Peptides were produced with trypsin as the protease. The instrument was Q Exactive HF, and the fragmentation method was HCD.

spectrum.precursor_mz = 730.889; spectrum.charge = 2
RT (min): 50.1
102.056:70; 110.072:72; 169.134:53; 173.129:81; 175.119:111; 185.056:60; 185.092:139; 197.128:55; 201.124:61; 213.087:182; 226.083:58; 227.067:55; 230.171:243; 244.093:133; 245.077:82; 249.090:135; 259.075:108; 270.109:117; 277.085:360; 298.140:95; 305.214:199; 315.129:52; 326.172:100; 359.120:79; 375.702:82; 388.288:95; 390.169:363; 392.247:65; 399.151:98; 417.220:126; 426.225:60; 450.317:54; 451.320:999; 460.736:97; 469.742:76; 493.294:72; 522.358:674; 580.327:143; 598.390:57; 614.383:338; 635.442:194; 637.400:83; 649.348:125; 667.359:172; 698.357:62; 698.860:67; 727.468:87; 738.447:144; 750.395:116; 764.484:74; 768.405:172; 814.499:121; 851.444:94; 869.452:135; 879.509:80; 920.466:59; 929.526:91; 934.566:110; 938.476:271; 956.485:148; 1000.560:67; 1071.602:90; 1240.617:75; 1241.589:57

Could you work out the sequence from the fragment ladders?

The precursor, m/z 730.889 with charge state 2+, has neutral mass 1459.763 Da.

y series, read from the C-terminus, beginning at water plus a proton (19.018):
y1 451.320: +432.302 = K(+304.21)
y2 614.383: +163.063 = Y
y3 727.468: +113.085 = L/I
y4 814.499: +87.031 = S
y5 929.526: +115.027 = D
y6 1000.560: +71.034 = A
y7 1071.602: +71.042 = A
Final y -> MH+: 389.17 = an unassigned stretch

Starting from a proton (1.007), the b series reads from the N-terminus:
b2 277.085: +276.078 = possibly E + M(+15.99) (order not shown)
b3 390.169: +113.084 = L/I

That gives <gap 276.078>LAADSLYK(+304.21); these steps do not settle the rest. Any L could be I.

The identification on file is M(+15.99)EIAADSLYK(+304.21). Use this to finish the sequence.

M(+15.99)E accounts for the 276.078 gap (calc. 276.078).
Whole peptide: calculated 1459.755 Da, measured 1459.763.

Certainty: 0.99
Identified fragments:
* 102.056 = Imm-E
* 213.087 = b2-64
* 249.090 = a2
* 259.075 = b2-18
* 277.085 = b2
* 305.214 = whole tag
* 326.172 = b3-64
* 390.169 = b3
* 451.320 = y1
* 614.383 = y2
* 727.468 = y3
* 814.499 = y4
* 929.526 = y5
* 1000.560 = y6
* 1071.602 = y7